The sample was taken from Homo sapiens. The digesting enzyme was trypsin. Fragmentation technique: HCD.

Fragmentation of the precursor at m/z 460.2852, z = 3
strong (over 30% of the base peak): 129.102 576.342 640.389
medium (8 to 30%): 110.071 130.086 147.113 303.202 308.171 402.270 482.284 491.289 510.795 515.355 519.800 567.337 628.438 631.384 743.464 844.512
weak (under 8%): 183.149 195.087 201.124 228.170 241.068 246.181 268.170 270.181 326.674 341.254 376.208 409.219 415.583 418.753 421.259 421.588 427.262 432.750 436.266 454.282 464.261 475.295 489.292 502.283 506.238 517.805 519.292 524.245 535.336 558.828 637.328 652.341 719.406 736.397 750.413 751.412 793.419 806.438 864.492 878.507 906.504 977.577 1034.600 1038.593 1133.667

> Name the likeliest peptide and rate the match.
VKLGHTDILVGVK
Probability correct: 99%

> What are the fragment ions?
110.07 is immonium H; 129.10 is y1-H2O; 130.09 is y1-NH3; 147.11 is y1; 195.09 is GH internal; 228.17 is b2; 246.18 is y2; 268.17 is b5++; 270.18 is LVG internal; 303.20 is y3; 308.17 is LGH internal; 341.25 is b3; 376.21 is b7++; 402.27 is y4; 409.22 is LGHT internal; 427.26 is y12+++; 432.75 is b8++; 436.27 is KLGH internal; 454.28 is p-H2O+++; 482.28 is y9-H2O++; 489.29 is b9++; 491.29 is y9++; 510.80 is y10-H2O++; 515.36 is y5; 519.80 is y10++; 535.34 is b5; 558.83 is b11-NH3++; 567.34 is b11++; 576.34 is y11++; 628.44 is y6; 631.38 is y12-H2O++; 640.39 is y12++; 743.46 is y7; 751.41 is b7; 844.51 is y8; 864.49 is b8; 977.58 is b9; 1038.59 is y10; 1133.67 is b11